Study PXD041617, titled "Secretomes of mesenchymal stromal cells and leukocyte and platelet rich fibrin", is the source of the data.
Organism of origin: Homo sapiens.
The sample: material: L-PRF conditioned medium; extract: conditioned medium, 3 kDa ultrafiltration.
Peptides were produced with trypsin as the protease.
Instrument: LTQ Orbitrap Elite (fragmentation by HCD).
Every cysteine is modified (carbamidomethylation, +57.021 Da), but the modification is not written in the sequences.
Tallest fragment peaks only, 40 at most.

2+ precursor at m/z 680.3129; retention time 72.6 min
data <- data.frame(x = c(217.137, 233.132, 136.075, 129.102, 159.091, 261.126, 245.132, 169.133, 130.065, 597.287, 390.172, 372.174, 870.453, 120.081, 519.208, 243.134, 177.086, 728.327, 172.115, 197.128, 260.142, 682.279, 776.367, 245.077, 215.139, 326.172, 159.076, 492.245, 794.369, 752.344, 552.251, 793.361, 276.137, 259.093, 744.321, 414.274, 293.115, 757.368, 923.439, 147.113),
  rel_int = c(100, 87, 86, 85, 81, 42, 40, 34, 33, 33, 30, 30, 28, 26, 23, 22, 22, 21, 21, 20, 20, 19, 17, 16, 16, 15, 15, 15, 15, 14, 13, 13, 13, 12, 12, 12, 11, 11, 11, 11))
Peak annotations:
mz,ion
136.075,imm. Y
159.076,y2-H2O+
177.086,y2+
197.128,b2-CH4SO+
233.132,a2+
261.126,b2+
326.172,b3-CH4SO+
372.174,internal-LEE
390.172,b3+
492.245,internal-KYEA
519.208,b4+
552.251,internal-MKYE
597.287,y5+
728.327,y6+
Assignment: M[Oxidation]LEEIMKYEAS
Chance of being right: 98%
Other contenders: none
Modifications: oxidation on M1
Intensity explained: 39%
Cleavages seen: 6 of 10
Protein's organism: Homo sapiens
Measured neutral mass: 1358.611 Da